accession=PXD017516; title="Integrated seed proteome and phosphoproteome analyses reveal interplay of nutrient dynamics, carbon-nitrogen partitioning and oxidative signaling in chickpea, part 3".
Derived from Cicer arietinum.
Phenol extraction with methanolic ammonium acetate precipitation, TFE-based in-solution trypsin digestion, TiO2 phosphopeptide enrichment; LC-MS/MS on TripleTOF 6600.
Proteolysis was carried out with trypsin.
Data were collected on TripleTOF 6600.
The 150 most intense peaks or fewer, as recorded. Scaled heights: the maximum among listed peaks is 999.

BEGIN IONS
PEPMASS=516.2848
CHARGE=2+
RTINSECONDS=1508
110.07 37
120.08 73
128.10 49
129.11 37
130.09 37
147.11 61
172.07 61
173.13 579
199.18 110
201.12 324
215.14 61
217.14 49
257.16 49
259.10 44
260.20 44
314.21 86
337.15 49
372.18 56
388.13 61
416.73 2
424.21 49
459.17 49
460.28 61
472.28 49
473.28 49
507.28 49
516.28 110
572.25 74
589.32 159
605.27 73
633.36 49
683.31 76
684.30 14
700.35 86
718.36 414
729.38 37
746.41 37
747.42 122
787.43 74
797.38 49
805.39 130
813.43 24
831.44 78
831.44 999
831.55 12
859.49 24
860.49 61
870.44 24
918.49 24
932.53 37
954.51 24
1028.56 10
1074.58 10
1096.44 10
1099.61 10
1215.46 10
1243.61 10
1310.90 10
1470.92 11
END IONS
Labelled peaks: y1 147.11, y4 460.28, y5 589.32, y6 718.36, y7 831.44, b2 201.12, b3 314.21, y6-H2O 700.35, y7-H2O 813.43, a2 173.13, precursor-H2O++ 507.28, precursor++ 516.28, internal-LEE 372.18, internal-EEE 388.13, internal-EEEA 459.17
Rank 1: SLLEEEAIK (confident)
Elemental formula: C45H78N10O17; Precursor mass error: +0.4 ppm; Explained intensity: 61%; Backbone bonds with an ion: 5 of 8; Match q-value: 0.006; Source protein: Catalase (LOC101513499, A0A1S2Y835); Location: 234-242; Protein's organism: Cicer arietinum; Measured neutral mass: 1030.555 Da; Order taken from the database: S1-L2, E6-I8